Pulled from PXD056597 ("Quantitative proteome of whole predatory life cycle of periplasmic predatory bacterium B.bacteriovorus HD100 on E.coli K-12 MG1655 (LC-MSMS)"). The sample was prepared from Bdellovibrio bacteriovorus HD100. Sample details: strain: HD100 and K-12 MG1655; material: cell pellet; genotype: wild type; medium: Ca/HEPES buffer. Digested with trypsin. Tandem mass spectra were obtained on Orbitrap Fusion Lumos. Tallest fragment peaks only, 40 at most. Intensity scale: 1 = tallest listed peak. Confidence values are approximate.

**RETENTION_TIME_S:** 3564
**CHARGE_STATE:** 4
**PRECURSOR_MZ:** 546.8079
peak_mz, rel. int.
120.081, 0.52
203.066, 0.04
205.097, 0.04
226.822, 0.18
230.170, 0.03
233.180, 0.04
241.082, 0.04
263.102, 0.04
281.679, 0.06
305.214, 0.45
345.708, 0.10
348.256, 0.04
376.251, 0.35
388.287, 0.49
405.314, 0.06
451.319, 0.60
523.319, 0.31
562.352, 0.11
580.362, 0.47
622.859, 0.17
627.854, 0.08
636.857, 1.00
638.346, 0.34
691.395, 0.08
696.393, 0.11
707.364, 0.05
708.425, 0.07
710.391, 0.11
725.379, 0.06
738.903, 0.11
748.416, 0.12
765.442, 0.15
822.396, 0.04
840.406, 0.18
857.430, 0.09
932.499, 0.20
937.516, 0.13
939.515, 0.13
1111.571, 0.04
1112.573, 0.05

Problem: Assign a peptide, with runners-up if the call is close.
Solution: (+304.21)-AFDSDK(+304.21)FGQEK(+304.21) - 0.99

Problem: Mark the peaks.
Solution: 636.857 -> b6++ | 451.319 -> y1 | 120.081 -> F immonium | 580.362 -> y2 | 305.214 -> cleaved tag | 376.251 -> b1 | 638.346 -> b3 | 523.319 -> b2 | 840.406 -> b5 | 765.442 -> y4 | 748.416 -> y4-NH3 | 710.391 -> b7++ | 562.352 -> y2-H2O | 738.903 -> b8++ | 345.708 -> y3-H2O++ | 691.395 -> y3-NH3 | 627.854 -> b6-H2O++ | 708.425 -> y3 | 725.379 -> b4 | 281.679 -> y2-H2O++ | 707.364 -> b4-H2O | 348.256 -> a1 | 263.102 -> FD internal | 205.097 -> FG internal | 203.066 -> DS internal | 822.396 -> b5-H2O

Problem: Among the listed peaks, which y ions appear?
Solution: y1, y2, y3 and y4.